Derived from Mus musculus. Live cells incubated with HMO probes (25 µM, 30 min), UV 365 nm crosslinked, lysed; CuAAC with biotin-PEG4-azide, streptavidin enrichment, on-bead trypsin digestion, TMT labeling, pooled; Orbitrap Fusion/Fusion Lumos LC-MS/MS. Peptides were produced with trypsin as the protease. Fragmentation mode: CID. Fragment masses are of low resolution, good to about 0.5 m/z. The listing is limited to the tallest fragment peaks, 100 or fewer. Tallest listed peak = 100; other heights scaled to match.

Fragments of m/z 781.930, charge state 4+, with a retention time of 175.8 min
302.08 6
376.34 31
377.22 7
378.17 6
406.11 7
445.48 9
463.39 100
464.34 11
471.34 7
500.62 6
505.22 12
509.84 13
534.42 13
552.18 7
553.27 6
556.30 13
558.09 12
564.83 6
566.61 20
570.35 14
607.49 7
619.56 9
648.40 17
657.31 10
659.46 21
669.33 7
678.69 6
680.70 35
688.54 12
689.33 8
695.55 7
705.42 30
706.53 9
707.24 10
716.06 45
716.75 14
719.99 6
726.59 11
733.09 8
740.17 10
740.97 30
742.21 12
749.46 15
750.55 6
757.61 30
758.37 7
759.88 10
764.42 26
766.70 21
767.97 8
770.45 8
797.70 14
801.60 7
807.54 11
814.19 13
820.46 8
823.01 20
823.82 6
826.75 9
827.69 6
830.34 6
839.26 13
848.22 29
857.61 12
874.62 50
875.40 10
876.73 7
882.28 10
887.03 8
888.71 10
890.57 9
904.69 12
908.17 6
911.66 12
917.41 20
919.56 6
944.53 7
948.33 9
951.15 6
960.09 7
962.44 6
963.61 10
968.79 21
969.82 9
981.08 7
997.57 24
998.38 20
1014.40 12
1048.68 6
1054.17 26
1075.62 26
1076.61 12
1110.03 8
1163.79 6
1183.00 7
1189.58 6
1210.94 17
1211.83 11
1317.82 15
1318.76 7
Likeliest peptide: VGATAAVYSAAILEYLTAEVLELAGNASK[TMT6plex]
Estimated confidence: 99%
Calculated monoisotopic mass: 3123.6906 Da | Matched intensity: 52%
Peak annotations: 463.39 [y2], 874.62 [b18-H2O++], 716.06 [y12++], 680.70 [y11++], 376.34 [y1], 740.97 [b15++], 705.42 [y5], 848.22 [b17++], 1075.62 [b12], 1054.17 [b21++], 997.57 [b20++], 659.46 [b14++], 766.70 [y13++], 566.61 [y9++], 823.01 [y14++], 1210.94 [b24++], 648.40 [y4], 1317.82 [b14], 797.70 [b16++], 570.35 [b7], 509.84 [y8++], 534.42 [y3], 1076.61 [b12 isotope], 904.69 [y15++], 464.34 [y2 isotope], 948.33 [b19++], 706.53 [y5 isotope], 820.46 [b9], 377.22 [y1 isotope], 944.53 [b11-H2O], 960.09 [y16-H2O++], 471.34 [b6], 962.44 [b11]